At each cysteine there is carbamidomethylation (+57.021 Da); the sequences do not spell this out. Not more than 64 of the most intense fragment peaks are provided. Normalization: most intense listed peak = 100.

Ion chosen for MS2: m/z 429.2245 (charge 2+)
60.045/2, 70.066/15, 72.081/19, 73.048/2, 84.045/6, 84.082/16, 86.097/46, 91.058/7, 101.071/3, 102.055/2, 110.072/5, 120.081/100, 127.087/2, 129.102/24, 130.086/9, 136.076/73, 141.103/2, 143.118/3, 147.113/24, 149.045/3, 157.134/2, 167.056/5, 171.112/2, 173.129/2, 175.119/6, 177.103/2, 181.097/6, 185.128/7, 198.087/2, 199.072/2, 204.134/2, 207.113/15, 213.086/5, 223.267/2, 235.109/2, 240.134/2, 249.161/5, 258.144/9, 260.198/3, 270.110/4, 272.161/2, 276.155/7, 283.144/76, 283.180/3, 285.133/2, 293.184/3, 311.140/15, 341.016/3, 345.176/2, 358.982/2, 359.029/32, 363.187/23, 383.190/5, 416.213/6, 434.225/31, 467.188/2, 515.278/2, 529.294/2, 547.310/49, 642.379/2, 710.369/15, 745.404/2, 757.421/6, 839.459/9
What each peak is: 147.113 [y(1) +K] | 276.155 [y(2) +E] | 363.187 [y(3) +S] | 434.225 [y(4) +A] | 547.310 [y(5) +I] | 710.369 [y(6) +Y] | 311.140 [b(2) +FY] | 129.102 [y(1)-H2O] | 130.086 [y(1)-NH3] | 258.144 [y(2)-H2O] | 345.176 [y(3)-H2O] | 416.213 [y(4)-H2O] | 529.294 [y(5)-H2O] | 283.144 [a(2)] | 157.134 [internal IA-CO] | 185.128 [internal IA] | 272.161 [internal IAS] | 60.045 [immonium S] | 84.045 [immonium E-H2O] | 84.082 [immonium K-NH3] | 86.097 [immonium L/I] | 102.055 [immonium E] | 120.081 [immonium F] | 136.076 [immonium Y]
Best hit: FYIASEK
Assignment confidence: 99%
Elemental formula: C41H60N8O12
Matched intensity: 74%
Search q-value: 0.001
Measured neutral mass: 856.434 Da
Residues whose order the peaks leave open: none

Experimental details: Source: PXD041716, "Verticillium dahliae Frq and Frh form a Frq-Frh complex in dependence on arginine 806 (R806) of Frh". The sample was obtained from Verticillium dahliae JR2. Enzymatic digestion was performed using trypsin. Source instrument: Q Exactive HF. The peak lists were processed by MaxQuant, which moves fragments of known charge to their 1+ m/z.